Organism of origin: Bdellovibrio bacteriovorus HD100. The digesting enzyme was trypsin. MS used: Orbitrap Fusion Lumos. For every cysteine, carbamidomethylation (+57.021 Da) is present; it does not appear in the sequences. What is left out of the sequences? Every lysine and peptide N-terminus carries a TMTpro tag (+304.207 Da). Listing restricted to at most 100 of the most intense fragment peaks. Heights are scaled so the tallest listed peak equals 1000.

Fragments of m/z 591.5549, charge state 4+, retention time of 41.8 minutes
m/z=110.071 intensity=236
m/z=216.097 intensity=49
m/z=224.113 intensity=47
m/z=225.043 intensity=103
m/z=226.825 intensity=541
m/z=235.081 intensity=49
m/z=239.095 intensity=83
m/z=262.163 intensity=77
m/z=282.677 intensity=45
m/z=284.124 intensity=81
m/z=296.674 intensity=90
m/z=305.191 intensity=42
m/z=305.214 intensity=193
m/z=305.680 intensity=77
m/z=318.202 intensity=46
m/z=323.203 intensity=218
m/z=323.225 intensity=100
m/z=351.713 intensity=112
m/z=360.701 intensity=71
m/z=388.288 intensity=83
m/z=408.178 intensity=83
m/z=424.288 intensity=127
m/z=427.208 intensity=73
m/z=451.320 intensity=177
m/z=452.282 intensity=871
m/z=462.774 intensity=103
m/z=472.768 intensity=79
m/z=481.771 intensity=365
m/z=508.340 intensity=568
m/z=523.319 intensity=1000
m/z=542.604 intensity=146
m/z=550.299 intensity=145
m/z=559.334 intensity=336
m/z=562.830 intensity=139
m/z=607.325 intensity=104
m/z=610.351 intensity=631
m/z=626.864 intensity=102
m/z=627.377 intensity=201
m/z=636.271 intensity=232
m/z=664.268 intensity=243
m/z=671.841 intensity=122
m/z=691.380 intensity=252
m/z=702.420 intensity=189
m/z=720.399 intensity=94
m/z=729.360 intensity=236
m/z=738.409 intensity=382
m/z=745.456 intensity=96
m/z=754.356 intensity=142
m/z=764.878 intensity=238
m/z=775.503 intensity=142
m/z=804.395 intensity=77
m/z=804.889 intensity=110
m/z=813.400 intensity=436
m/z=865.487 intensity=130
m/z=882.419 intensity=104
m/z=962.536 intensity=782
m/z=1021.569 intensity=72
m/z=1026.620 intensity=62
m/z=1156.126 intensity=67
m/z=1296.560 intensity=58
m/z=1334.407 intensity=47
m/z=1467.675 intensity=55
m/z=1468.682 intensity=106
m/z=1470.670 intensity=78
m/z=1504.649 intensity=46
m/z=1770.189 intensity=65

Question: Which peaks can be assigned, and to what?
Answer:
- 451.320: y1 +K
- 508.340: y2 +G
- 323.203: y3++ +H
- 702.420: y4 +G
- 351.713: y4++
- 865.487: y5 +Y
- 962.536: y6 +P
- 481.771: y6++
- 550.299: y7++ +H
- 607.325: y8++ +N
- 671.841: y9++ +E
- 729.360: y10++ +D
- 764.878: y11++ +A
- 813.400: y12++ +P
- 542.604: y12+++
- 452.282: b1 +F
- 523.319: b2 +A
- 610.351: b3 +S
- 738.409: b4 +Q
- 804.395: y12-H2O++
- 804.889: y12-NH3++
- 720.399: b4-H2O
- 424.288: a1
- 216.097: internal-SQ
- 284.124: internal-PAD
- 664.268: internal-PADENH
- 110.071: immonium H
- 305.214: cleaved tag

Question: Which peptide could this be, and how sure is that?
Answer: FASQPADENHPYGHGK [near certain]

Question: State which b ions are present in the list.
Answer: b1, b2, b3 and b4.

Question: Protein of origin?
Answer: Cation efflux system protein (Bd0368, Q6MQU1), residues 65 to 80.